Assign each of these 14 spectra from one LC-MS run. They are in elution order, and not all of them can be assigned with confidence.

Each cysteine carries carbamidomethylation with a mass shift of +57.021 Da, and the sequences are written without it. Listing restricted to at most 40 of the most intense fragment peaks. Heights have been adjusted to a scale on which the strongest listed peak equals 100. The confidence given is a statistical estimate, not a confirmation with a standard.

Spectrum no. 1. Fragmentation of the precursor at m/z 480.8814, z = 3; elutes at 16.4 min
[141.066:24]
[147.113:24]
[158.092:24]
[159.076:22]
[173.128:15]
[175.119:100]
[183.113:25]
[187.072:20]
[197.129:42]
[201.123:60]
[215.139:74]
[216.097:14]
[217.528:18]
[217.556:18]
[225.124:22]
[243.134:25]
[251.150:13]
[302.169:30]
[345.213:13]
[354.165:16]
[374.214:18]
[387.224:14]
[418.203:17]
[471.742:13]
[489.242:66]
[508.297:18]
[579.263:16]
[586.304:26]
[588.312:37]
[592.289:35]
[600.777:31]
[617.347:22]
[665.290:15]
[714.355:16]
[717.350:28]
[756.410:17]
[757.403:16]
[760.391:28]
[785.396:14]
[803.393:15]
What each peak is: y1 147.113 | y5 579.263 | b2-NH3 183.113
Likeliest peptide: AKESWEMSSEEK
Assignment confidence: 0.60
Alternative assignments: another sequence or form 0.40
Measured neutral mass: 1439.622 Da

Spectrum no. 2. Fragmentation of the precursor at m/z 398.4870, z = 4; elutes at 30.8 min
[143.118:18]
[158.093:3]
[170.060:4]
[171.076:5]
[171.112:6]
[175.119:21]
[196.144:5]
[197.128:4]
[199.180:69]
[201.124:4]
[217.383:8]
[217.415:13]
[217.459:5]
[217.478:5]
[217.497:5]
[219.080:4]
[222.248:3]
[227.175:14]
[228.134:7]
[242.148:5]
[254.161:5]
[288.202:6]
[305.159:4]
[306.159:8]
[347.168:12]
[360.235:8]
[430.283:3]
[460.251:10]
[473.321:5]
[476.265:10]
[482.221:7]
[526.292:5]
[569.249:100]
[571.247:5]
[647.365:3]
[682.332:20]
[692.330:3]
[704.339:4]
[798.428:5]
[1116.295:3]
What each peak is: y1 175.119 | y2 306.159 | y4 476.265 | y7 798.428 | y9^2 526.292 | b2 171.112 | y1-NH3 158.093 | a2 143.118
Likeliest peptide: AVQLKPRPPQGLMR
Assignment confidence: 0.90
PTMs: none; Protein's organism: Bos taurus; Measured neutral mass: 1589.919 Da

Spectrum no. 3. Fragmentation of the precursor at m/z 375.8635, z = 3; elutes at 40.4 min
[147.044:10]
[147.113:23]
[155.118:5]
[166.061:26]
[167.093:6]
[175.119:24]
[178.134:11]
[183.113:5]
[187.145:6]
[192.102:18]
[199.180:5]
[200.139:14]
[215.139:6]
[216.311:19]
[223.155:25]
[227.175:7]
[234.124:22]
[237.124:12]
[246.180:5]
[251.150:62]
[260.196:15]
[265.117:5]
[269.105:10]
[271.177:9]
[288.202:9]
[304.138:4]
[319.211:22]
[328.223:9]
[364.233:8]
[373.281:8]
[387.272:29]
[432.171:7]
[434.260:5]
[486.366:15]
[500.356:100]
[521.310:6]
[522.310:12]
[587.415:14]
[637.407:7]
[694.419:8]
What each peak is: y1 147.113 | y2 246.180 | y4 434.260 | y6 694.419 | b3 432.171
Likeliest peptide: YMHLFSTVK
Assignment confidence: 0.90
PTMs: none; Protein's organism: Bos taurus; Measured neutral mass: 1124.569 Da

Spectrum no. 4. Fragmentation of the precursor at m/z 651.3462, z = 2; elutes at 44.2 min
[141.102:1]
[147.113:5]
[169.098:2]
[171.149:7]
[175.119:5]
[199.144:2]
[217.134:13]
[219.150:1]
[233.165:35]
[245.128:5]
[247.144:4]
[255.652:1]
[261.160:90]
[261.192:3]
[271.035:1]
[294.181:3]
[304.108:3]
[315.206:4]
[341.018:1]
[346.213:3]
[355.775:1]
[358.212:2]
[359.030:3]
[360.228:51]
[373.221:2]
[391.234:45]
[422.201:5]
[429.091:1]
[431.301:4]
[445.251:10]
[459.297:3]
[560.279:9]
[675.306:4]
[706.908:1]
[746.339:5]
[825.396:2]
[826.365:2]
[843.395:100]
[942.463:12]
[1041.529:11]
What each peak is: y1 175.119 | y4 445.251 | y5 560.279 | y6 675.306 | y7 746.339 | y8 843.395 | y8^2 422.201 | y9 942.463 | y10 1041.529 | b2 261.160 | b3 360.228 | b4 459.297 | y8-NH3 826.365 | a2 233.165 | a4 431.301 | internal-PA-CO 141.102 | internal-PA 169.098 | internal-VV-CO 171.149 | internal-VV 199.144 | internal-FV-CO 219.150 | internal-FV 247.144 | internal-FVV 346.213
Likeliest peptide: LFVVPADDAQAR
Assignment confidence: 0.99
PTMs: none; Protein's organism: Bos taurus; Measured neutral mass: 1300.678 Da

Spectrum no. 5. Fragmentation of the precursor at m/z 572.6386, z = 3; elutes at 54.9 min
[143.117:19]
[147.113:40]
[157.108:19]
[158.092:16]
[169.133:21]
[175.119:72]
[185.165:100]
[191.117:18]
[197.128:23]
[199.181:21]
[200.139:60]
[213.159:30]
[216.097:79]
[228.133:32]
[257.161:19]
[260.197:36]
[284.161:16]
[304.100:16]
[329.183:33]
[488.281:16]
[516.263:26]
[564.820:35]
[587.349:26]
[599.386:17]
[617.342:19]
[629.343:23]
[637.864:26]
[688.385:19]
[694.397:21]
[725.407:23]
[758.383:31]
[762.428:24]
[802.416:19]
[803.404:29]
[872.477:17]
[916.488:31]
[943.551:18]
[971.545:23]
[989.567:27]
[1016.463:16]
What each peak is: y1 147.113 | y4 488.281 | y5 587.349 | b4 516.263 | b5 629.343 | b6 758.383 | b8 1016.463 | y2-H2O 257.161
Likeliest peptide: RVMELEEELVNVQK
Assignment confidence: 0.99
PTMs: none; Protein's organism: Bos taurus; Measured neutral mass: 1714.894 Da
Likely co-fragmented peptide: RNIPMLFVR, 2+, precursor 573.33. Ions: y1 175.119 | b6 725.407 | y6 762.428 | b7 872.477 | b8 971.545

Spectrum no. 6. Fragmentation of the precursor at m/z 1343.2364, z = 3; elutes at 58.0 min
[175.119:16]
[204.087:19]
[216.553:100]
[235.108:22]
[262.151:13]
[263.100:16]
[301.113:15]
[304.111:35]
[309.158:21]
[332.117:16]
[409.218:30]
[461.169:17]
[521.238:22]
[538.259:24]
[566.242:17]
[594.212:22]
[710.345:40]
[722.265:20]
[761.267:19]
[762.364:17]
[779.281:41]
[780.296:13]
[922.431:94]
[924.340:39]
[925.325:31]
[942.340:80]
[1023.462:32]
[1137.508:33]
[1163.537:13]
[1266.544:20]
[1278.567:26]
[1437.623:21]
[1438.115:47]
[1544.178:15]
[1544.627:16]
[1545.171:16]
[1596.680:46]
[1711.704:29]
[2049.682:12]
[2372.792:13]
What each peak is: y1 175.119 | y2 262.151 | y3 409.218 | y4 538.259 | y6 710.345 | y8 922.431 | y9 1023.462 | y10 1137.508 | y11 1266.544 | y14 1596.680 | y15 1711.704 | y26^2 1437.623 | b2 263.100 | b5 594.212 | b6 722.265 | b7 779.281 | b8 942.340 | y4-NH3 521.238 | b3-H2O 332.117 | b4-H2O 461.169 | b7-H2O 761.267 | b8-H2O 924.340 | b8-NH3 925.325 | b28-H2O^2 1544.627 | a2 235.108 | internal-DQG 301.113 | y26^2 iso1 1438.115
Likeliest peptide: DFSEDQGYPDPPNPCPVGKTDDGCLENTPDTAEFSR
Assignment confidence: 0.90
PTMs: only the fixed ones; Protein's organism: Bos taurus; Measured neutral mass: 4026.687 Da

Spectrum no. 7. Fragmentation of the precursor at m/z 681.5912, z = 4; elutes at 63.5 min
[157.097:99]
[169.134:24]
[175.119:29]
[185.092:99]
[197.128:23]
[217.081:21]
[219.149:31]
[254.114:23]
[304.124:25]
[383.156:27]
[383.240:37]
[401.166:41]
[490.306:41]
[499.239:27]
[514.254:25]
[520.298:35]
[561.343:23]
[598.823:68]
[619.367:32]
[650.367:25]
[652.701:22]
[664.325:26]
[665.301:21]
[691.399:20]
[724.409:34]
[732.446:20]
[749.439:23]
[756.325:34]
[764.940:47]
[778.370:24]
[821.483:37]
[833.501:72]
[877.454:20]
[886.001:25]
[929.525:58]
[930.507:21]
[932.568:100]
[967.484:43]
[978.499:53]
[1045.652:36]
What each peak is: y1 175.119 | y11^2 598.823 | b6 756.325 | b11^2 665.301
Likeliest peptide: FNDEHIPESPYVVPVIAPSDDARR
Assignment confidence: 0.60
Alternative assignments: another sequence or form 0.40
Measured neutral mass: 2722.336 Da
Likely co-fragmented peptide: SPSELFAQHIVTIVHHVK, 3+, precursor 681.38. Ions: b2 185.092 | y3 383.240 | b4 401.166 | b5 514.254 | y4 520.298 | y5 619.367 | y6 732.446 | y7 833.501 | y8 932.568 | y9 1045.652

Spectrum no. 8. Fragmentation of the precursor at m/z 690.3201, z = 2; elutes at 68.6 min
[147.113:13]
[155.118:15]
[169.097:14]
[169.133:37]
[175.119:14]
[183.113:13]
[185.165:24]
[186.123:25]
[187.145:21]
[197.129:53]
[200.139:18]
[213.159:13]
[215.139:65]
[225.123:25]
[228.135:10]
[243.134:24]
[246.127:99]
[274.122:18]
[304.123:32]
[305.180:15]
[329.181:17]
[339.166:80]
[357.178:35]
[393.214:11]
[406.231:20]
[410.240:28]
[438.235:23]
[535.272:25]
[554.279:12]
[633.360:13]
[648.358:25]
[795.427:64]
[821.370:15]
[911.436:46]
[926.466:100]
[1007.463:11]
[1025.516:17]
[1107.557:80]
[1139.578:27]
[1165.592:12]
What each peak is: y1 147.113 | y7 821.370 | y8 1007.463 | b2 213.159 | a2 185.165
Likeliest peptide: VICWAEDMLDK
Assignment confidence: 0.90
PTMs: only the fixed ones; Protein's organism: Bos taurus; Measured neutral mass: 1378.626 Da

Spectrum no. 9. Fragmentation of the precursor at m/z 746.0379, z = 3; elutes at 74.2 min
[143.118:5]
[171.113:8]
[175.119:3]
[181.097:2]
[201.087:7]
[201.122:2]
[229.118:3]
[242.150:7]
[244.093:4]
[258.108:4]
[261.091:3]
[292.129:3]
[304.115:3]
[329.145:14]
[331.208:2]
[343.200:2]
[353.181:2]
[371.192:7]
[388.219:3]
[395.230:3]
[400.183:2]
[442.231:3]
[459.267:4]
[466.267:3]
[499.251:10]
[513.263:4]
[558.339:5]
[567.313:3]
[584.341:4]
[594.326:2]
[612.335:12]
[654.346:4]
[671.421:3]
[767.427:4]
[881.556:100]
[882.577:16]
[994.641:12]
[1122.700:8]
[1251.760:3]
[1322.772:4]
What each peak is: y1 175.119 | y6 767.427 | b2 292.129
Likeliest peptide: YQLGMLHFSTQYDLLHNR
Assignment confidence: 0.60
Alternative assignments: another sequence or form 0.40
Measured neutral mass: 2235.092 Da
Likely co-fragmented peptide: AVAEQIPLLVQGVR, 2+, precursor 746.95. Ions: b2 171.113 | b3 242.150 | y3 331.208 | b4 371.192 | y4 459.267 | b5 499.251 | y5 558.339 | b6 612.335 | y6 671.421 | y8 881.556 | y9 994.641 | y10 1122.700 | y12 1322.772

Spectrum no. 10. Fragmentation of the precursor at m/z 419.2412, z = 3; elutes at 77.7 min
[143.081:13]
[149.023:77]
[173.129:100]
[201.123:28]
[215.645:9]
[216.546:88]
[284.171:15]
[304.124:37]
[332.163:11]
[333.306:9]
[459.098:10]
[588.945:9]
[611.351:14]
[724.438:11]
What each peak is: y2 284.171 | y5 611.351 | y6 724.438 | b2 201.123 | a2 173.129 | internal-LSM 332.163
Likeliest peptide: SLLSMLVEVHK
Assignment confidence: 0.90
PTMs: none; Protein's organism: Bos taurus; Measured neutral mass: 1254.702 Da

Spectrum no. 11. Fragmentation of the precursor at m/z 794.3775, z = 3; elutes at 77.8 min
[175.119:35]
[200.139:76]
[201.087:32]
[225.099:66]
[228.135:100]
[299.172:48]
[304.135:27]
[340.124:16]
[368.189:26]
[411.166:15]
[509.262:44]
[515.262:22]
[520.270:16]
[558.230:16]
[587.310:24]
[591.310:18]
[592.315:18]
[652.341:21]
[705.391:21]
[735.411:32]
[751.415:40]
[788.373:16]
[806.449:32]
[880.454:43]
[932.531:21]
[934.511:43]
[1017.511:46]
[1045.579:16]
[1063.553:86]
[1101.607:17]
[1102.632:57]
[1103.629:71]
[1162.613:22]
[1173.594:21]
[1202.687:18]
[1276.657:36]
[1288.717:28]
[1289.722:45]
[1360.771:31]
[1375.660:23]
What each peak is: y1 175.119 | y5 652.341 | y6 751.415 | y7 880.454 | y8 1017.511 | y8^2 509.262 | y10 1173.594 | y10^2 587.310 | y12 1375.660 | b2 225.099 | b3 340.124 | b4 411.166 | b5 558.230 | precursor-H2O^3 788.373
Likeliest peptide: HSDAFSFTLSDGVHEVTQTFR
Assignment confidence: 0.99
PTMs: none; Protein's organism: Bos taurus; Measured neutral mass: 2380.111 Da

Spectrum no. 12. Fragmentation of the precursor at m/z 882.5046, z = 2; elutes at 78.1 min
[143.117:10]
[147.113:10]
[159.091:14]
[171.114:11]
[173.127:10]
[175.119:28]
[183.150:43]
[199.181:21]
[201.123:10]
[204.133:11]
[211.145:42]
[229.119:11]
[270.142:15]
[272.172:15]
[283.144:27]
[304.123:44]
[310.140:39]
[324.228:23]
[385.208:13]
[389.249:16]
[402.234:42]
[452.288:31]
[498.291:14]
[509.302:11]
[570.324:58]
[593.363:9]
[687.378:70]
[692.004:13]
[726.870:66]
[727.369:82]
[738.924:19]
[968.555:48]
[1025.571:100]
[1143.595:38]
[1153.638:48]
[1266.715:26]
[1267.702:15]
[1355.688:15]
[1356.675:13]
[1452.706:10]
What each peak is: y1 175.119 | y6 687.378 | y9 968.555 | y10 1025.571 | y11 1153.638 | y12 1266.715 | y14^2 738.924 | b4 385.208 | b5 498.291 | b3-H2O 270.142 | b6-H2O 593.363 | internal-LPI 324.228 | internal-PILQ 452.288
Likeliest peptide: SSLPILQGPALPSSLQR
Assignment confidence: 0.99
PTMs: none; Protein's organism: Bos taurus; Measured neutral mass: 1762.995 Da

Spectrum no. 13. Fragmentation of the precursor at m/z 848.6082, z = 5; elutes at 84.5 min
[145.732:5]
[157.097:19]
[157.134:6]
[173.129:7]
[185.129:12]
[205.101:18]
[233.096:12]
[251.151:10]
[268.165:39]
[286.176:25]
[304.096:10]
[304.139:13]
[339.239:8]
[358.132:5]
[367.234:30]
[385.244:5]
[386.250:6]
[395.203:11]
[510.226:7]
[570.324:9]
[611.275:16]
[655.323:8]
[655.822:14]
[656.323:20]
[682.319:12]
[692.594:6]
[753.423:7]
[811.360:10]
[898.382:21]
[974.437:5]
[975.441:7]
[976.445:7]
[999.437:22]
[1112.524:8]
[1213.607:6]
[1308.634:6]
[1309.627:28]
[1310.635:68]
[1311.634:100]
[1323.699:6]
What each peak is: y3 395.203 | y4 510.226 | y5 611.275 | y6 682.319 | y7 811.360 | y8 898.382 | y9 999.437 | y10 1112.524 | b2 251.151
Likeliest peptide: HLIDEMDLNSDRKLSEEEILENQDLFLTSEATDYGR
Assignment confidence: 0.90
PTMs: none; Protein's organism: Bos taurus; Measured neutral mass: 4238.005 Da

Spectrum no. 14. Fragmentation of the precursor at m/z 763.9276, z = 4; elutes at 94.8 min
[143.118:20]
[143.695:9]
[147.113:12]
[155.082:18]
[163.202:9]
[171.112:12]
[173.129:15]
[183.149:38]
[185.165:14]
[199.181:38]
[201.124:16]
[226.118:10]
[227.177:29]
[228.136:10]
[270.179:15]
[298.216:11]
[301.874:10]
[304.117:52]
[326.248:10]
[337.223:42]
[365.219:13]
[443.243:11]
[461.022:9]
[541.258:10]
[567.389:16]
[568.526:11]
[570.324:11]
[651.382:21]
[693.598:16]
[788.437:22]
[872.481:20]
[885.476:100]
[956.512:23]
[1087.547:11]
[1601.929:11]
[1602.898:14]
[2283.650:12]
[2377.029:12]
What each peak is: y7 788.437 | y8 885.476 | y8^2 443.243 | y9 956.512 | y10 1087.547 | b2 227.177 | b3 326.248 | b6 567.389 | b15 1601.929 | a2 199.181 | internal-APG 226.118 | internal-VAG 228.136 | internal-PGPI 365.219
Likeliest peptide: LIVAGLYPKPTLTAYPGPIMAPGESLNLR
Assignment confidence: 0.90
PTMs: none; Protein's organism: Bos taurus; Measured neutral mass: 3051.681 Da

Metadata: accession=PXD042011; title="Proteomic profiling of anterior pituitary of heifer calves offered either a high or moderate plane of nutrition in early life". In terms of species, the sample is from Bos taurus. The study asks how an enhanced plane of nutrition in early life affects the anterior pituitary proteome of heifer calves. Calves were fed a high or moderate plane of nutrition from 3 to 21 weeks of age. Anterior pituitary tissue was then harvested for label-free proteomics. Recorded for this sample: material: anterior pituitary; time: 21 weeks of age. The proteins underwent trypsin digestion. Acquisition details: instrument Q Exactive HF, fragmentation HCD.